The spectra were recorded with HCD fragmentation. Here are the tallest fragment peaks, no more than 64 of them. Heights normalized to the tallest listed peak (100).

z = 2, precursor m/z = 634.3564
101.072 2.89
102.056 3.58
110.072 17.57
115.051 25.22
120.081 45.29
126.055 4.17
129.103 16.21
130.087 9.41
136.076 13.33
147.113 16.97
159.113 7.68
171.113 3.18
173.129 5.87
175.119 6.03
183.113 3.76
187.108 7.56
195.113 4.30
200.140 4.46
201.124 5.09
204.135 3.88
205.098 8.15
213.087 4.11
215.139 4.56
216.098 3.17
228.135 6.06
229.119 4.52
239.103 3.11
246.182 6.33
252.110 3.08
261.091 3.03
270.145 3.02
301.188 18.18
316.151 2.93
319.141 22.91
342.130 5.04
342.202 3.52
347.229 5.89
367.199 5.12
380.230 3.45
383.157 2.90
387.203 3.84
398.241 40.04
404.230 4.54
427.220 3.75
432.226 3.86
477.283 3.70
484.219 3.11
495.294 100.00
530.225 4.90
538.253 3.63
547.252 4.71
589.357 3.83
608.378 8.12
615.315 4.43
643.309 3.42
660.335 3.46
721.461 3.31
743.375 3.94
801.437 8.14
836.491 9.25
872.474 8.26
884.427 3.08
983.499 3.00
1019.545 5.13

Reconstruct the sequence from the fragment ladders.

The precursor's neutral mass is 1266.698 Da, given m/z 634.3564 and charge 2+.

y ions in order from the C-terminus, measured from water plus a proton (19.018):
y1 147.113: +128.095 = K
y2 204.135: +57.022 = G
y3 301.188: +97.053 = P
y4 398.241: +97.053 = P
y5 495.294: +97.053 = P
y6 608.378: +113.084 = L/I
y7 721.461: +113.083 = L/I
y8 836.491: +115.030 = D
From the last y ion to the intact peptide (MH+): 431.21 = a gap (residues unknown)

b series read N-terminus first; origin at a proton (1.007):
b2 205.098: +204.091 = a gap (could be F + G, in either order)
b3 319.141: +114.043 = N
b4 432.226: +113.085 = L/I
b5 547.252: +115.026 = D
b6 660.335: +113.083 = L/I

Together the steps give <204.091>NLDLLPPPGK, with each open stretch written as its mass. L stands for leucine or isoleucine, which have the same mass.

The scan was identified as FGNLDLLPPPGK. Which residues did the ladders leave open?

204.091 Da is FG, whose residues add up to 204.090.
Calculated mass 1266.697 Da; observed 1266.698 Da.

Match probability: 99%
Matched peaks:
120.081	imm F
129.103	y1-H2O
130.087	y1-NH3
147.113	y1
187.108	y2-NH3
195.113	PP internal
200.140	NL-CO internal
201.124	LD-CO internal
204.135	y2
205.098	b2
228.135	NL internal
229.119	LD internal
301.188	y3
319.141	b3
342.202	LDL internal
380.230	y4-H2O
398.241	y4
404.230	a4
432.226	b4
495.294	y5
530.225	b5-NH3
547.252	b5
608.378	y6
643.309	b6-NH3
660.335	b6
721.461	y7
836.491	y8